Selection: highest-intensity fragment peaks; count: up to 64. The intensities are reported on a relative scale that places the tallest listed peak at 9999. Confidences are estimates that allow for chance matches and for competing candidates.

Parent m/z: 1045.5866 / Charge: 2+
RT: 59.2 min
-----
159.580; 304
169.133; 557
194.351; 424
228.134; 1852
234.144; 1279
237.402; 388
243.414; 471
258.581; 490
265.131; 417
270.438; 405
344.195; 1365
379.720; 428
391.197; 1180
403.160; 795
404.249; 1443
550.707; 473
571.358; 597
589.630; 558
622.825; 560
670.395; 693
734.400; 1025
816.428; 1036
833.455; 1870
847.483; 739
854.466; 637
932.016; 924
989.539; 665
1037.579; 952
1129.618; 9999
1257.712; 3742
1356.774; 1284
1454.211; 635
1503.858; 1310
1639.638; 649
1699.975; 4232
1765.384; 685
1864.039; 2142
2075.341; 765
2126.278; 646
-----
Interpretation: LNYPVFVKPANLGSSVGISK - almost certain, 99%
Chemical formula: C97H156N24O27; Share of listed intensity explained: 68%; Bonds covered: 9 of 19; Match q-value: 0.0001; Protein: D-alanine--D-alanine ligase (ddl, P63891); Residues: 170-189; Residues whose order the peaks leave open: L1-N2, P4-V5, F6-V7, P9-N11, G13-V16, G17-I18, S19-K20
Explained peaks:
| m/z | ion |
|---|---|
| 234.144 | y2 |
| 404.249 | y4 |
| 847.483 | y9 |
| 1129.618 | y12 |
| 1257.712 | y13 |
| 1503.858 | y15 |
| 1699.975 | y17 |
| 932.016 | y18²⁺ |
| 228.134 | b2 |
| 391.197 | b3 |
| 833.455 | b7 |
| 1356.774 | b12 |
| 816.428 | b7-NH3 |
| 344.195 | PVF internal |
| 571.358 | PVFVK internal |

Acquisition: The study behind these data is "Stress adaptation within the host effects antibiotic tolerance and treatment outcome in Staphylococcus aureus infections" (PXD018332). The specimen is from Staphylococcus aureus. Sample details: extract: insoluble protein fraction, trypsin digest. Protease: trypsin. What were the spectra measured on? Q Exactive.